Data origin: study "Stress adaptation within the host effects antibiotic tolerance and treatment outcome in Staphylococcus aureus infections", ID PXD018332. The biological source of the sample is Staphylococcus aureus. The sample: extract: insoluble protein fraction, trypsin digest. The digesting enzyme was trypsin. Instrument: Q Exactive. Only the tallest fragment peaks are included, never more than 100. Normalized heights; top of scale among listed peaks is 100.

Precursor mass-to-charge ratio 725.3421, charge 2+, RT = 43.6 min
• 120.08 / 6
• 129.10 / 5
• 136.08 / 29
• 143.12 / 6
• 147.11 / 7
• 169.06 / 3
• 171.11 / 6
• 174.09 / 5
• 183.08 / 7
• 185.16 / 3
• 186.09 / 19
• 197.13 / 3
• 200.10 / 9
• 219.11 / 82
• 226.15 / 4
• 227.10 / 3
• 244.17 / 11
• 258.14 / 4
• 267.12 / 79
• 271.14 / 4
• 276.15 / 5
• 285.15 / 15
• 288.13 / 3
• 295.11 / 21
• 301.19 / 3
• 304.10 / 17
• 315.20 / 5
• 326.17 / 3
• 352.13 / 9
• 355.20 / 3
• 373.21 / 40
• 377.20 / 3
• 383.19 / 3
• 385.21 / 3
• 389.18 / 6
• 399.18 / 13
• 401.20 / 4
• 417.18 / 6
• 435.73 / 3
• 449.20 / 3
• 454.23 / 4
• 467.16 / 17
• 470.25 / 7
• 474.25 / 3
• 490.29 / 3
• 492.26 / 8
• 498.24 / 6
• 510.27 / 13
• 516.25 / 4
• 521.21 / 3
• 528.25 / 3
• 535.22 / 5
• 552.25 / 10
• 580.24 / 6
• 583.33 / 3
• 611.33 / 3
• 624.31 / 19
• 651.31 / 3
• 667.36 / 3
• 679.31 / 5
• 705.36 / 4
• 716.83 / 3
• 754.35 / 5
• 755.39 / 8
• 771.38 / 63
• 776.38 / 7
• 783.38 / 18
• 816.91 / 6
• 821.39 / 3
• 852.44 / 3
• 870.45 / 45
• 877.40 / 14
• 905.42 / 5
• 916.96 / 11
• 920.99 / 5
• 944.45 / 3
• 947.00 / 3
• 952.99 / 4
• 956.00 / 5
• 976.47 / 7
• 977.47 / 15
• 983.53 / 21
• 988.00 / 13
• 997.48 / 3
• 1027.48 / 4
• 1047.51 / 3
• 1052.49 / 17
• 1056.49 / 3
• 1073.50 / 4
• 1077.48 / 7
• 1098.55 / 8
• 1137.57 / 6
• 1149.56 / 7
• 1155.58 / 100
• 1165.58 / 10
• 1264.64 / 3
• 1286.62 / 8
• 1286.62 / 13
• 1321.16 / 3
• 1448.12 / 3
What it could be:
  YMGDLVFNHPEK: 0.99
PTMs: none
Chemical formula: C66H96N16O19S
Theoretical neutral mass: 1448.6758 Da
Share of listed intensity explained: 58%
Cleavages seen: 11 of 11
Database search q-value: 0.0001
Source protein: Dephospho-CoA kinase (coaE, P63830)
Residues: 69-80
Organism: Staphylococcus aureus
Interpreted peaks:
- y10+, 1155.58
- a2+, 267.12
- y6+, 771.38
- y7+, 870.45
- y3+, 373.21
- imm Y, 136.08
- b2+, 295.11
- y8+, 983.53
- y5+, 624.31
- int(MGD), 304.10
- b4+, 467.16
- y4+, 510.27
- int(FNH), 399.18
- y11+, 1286.62
- a5+, 552.25
- b3+, 352.13
- y9+, 1098.55
- y4-H2O+, 492.26
- b9+, 1077.48
- y1+, 147.11
- b5+, 580.24
- imm F, 120.08
- int(MGDL), 417.18
- y10-H2O+, 1137.57
- int(VFNH), 498.24
- y1-H2O+, 129.10
- y6-NH3+, 754.35
- y2+, 276.15
- b6+, 679.31
- y2-H2O+, 258.14
- int(PE), 227.10
- int(GDLV), 385.21
- parent-NH3++, 716.83
- y3-H2O+, 355.20
- y7-H2O+, 852.44
- y7++, 435.73
Looks chimeric with: GLETAVGDEGGFAPK (2+, m/z 724.36): b2+ 171.11, y2+ 244.17, y3+ 315.20, b4+ 401.20, y7+ 705.36, y9+ 877.40, y10+ 976.47, y11+ 1047.51